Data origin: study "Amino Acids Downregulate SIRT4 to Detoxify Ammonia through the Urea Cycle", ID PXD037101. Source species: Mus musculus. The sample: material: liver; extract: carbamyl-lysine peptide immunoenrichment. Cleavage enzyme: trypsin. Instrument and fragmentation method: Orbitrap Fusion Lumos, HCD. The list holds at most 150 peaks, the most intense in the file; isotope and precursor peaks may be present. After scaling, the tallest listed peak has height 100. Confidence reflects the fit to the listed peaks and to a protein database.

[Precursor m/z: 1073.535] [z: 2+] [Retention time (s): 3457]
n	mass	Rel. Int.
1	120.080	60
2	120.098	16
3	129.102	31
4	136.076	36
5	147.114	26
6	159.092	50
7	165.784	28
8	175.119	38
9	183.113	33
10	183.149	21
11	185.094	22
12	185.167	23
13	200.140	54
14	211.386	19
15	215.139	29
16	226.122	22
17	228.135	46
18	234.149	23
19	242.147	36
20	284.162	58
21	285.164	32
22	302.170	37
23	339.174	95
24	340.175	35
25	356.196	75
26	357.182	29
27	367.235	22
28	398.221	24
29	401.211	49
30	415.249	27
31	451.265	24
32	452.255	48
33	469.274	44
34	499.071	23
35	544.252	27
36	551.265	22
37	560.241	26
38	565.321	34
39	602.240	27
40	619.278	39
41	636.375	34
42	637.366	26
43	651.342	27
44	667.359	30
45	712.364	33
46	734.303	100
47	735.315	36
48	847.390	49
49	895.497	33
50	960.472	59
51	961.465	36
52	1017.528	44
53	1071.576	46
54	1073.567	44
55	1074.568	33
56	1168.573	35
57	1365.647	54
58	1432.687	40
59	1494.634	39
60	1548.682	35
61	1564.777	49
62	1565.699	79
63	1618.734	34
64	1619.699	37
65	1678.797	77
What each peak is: 734.30 [y6] | 339.17 [b3-NH3] | 356.20 [b3] | 960.47 [y8] | 200.14 [a2] | 847.39 [y7] | 452.26 [b4-NH3] | 228.14 [b2] | 469.27 [b4] | 619.28 [y5] | 1168.57 [b10-H2O] | 340.18 [b3-NH3 iso1] | 636.38 [b6-NH3] | 602.24 [y5-NH3] | 147.11 [y1] | 451.27 [b4-H2O]
First choice: QVQLLAEMC(cam)ILIDENDNK
Est. probability: 90%
Not ruled out: none
Mods: carbamidomethylation on C9
Formula: C90H152N24O32S2
Explained intensity: 31%
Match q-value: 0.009
Source protein: Isopentenyl-diphosphate Delta-isomerase 1 (Idi1, P58044)
Position in protein: 13-30